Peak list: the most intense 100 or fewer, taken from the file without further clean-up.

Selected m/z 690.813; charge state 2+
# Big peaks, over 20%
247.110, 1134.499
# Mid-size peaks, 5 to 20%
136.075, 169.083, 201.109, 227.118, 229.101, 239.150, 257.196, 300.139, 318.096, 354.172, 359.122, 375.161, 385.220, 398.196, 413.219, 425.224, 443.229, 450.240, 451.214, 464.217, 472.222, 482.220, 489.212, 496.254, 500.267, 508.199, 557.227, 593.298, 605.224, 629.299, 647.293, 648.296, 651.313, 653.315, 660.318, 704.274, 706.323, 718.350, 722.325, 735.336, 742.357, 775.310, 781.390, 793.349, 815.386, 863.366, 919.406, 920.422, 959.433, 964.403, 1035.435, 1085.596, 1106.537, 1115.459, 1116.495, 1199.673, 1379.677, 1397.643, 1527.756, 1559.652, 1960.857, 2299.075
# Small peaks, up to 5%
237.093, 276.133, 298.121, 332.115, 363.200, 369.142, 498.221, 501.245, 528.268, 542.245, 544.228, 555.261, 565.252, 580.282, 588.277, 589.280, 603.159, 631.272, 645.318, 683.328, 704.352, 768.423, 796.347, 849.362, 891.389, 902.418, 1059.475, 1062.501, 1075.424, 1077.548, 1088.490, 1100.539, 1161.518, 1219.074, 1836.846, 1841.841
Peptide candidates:
* APMITGFSDDVPM - confident, 99%
Elemental formula: C60H93N13O20S2; Monoisotopic mass: 1379.6101 Da; Share of listed intensity explained: 32%; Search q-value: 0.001; Protein match: Sortilin-related receptor (SORL1, Q92673); Species: Homo sapiens
Ions assigned:
- 247.110: y2
- 1134.499: b11
- 1116.495: b11-18
- 1035.435: b10
- 229.101: y2-18
- 300.139: b3
- 443.229: int(PMIT)
- 718.350: b7
- 920.422: b9
- 496.254: b5-18
- 413.219: b4
- 902.418: b9-18

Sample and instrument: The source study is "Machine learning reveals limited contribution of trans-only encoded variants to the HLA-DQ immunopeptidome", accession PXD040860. Organism: Homo sapiens. Sample details: run type: fraction series; strain: IHW09061; material: HLA-homozygous B lymphoblastoid cells; medium: RPMI with 15% fetal bovine serum and sodium pyruvate; extract: HLA-DQ-bound peptides (SPVL3 antibody affinity eluate); fraction: RP-HPLC fraction 24. There was no protease digestion in this experiment. Recorded on TripleTOF 5600.